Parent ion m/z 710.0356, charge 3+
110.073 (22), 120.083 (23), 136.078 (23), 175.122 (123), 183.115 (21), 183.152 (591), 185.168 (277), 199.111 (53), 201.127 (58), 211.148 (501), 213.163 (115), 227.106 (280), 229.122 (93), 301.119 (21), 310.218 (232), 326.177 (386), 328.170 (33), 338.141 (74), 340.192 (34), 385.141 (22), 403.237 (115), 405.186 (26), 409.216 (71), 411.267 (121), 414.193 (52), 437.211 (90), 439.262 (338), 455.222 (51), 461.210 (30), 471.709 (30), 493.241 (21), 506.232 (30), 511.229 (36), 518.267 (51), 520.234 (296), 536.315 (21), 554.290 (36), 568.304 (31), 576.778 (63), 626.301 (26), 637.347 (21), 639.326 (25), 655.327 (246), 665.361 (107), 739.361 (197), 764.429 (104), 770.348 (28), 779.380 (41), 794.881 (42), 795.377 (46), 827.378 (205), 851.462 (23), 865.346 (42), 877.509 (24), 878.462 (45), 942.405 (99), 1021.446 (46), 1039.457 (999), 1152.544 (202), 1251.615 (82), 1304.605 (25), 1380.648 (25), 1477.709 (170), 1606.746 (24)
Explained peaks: {"immonium H": 110.073, "y1": 175.122, "internal PI-CO": 183.152, "a2": 185.168, "internal EP-CO": 199.111, "internal VE-CO": 201.127, "internal PI": 211.148, "b2": 213.163, "internal EP": 227.106, "internal VE": 229.122, "b3": 310.218, "internal VEP": 326.177, "y5^2": 328.170, "internal PDGD": 385.141, "y3": 403.237, "y7-H2O^2": 405.186, "y7^2": 414.193, "internal PIVE": 439.262, "internal VEPE": 455.222, "y8^2": 471.709, "y9-H2O^2": 511.229, "y4": 518.267, "y9^2": 520.234, "internal PIVEP": 536.315, "y10^2": 576.778, "y17^3": 639.326, "y5": 655.327, "internal PIVEPE": 665.361, "y13^2": 739.361, "y6": 770.348, "y14-H2O^2": 794.881, "y14-NH3^2": 795.377, "y7": 827.378, "b8": 877.509, "y8": 942.405, "y9-H2O": 1021.446, "y9": 1039.457, "y10": 1152.544, "y11": 1251.615, "y12": 1380.648, "y13": 1477.709, "y14": 1606.746}
Rank 1: IVPIVEPEVLPDGDHDLDR
Match confidence: 0.99
Modifications: none
Formula: C94H150N24O32
Theoretical neutral mass: 2127.0848 Da
Error: +0.1 ppm
Neutral mass: 2127.085 Da

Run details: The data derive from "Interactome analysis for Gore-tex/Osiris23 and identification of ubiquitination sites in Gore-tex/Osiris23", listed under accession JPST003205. The biological material was derived from Drosophila melanogaster. Sample details: strain: Schneider 2 (S2) cells; material: cultured cells; medium: Sf-900II serum-free medium. Enzyme used for proteolysis: trypsin.